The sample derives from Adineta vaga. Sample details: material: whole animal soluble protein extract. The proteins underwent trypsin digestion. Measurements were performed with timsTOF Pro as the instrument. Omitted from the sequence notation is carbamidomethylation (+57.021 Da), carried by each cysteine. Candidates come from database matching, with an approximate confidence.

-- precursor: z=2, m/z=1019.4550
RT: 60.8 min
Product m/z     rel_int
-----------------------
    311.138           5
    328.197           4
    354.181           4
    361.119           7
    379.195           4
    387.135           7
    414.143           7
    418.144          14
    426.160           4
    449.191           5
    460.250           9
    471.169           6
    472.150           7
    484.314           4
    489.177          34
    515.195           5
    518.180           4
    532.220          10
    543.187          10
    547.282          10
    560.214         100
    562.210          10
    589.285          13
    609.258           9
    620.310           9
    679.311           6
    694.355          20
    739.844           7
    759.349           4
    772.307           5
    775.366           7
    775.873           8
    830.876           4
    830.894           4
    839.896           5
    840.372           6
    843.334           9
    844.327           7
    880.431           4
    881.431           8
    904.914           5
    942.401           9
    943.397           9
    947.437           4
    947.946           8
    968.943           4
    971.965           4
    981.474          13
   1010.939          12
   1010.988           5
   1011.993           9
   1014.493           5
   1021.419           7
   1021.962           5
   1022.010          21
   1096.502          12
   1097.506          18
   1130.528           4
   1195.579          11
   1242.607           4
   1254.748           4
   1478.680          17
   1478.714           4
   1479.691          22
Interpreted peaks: 460.250 -> y5, 547.282 -> y6, 694.355 -> y7, 880.431 -> y8, 981.474 -> y9, 1096.502 -> y10, 1195.579 -> y11, 1478.680 -> y14, 739.844 -> y14++, 775.366 -> y15++, 361.119 -> b3, 489.177 -> b4, 560.214 -> b5, 772.307 -> b7, 843.334 -> b8, 942.401 -> b9, 328.197 -> y3-H2O, 589.285 -> y11-H2O++, 830.876 -> y16-NH3++, 471.169 -> b4-H2O, 472.150 -> b4-NH3, 543.187 -> b5-NH3, 532.220 -> a5, 1010.939 -> precursor-NH3++, 775.873 -> y15++ iso1, 943.397 -> b9 iso1, 1479.691 -> y14 iso1
Peptide: ACEQAPN(deam)AVDTWFSGGQAK
Confidence: 98%
Competing matches: none close
Modifications: deamidation on N7
Calculated monoisotopic mass: 2036.8898 Da
Share of listed intensity explained: 61%
Bonds covered: 11 of 18
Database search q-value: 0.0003
Order not fixed by the main ion series: A1-E3, P6-N7, G15-K19